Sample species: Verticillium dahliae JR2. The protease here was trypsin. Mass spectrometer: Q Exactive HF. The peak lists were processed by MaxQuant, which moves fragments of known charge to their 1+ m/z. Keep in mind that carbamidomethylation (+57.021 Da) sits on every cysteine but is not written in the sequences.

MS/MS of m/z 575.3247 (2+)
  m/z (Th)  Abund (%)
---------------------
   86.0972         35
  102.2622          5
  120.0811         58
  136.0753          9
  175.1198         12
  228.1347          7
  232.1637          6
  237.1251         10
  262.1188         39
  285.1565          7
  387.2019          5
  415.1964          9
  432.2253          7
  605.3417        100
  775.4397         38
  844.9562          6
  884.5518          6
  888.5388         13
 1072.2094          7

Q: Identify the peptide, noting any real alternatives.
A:
- FNLGIPLYGR (confidence 99%)

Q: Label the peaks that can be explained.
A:
mz,ion
86.0972,imm L/I
120.0811,imm F
136.0753,imm Y
175.1198,y1
228.1347,int. NL
262.1188,b2
285.1565,int. NLG
415.1964,b4-NH3
432.2253,b4
605.3417,y5
775.4397,y7
888.5388,y8

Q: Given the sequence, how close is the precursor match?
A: A theoretical m/z of 575.3244 puts the error at +0.5 ppm.

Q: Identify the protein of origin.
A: chitinase (VDGE_08741, A0A444S8D6), residues 569 to 578; it is shared, with other genes numbering 2.

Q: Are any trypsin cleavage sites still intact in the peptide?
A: None present.

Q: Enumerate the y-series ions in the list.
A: y1, y5, y7 and y8.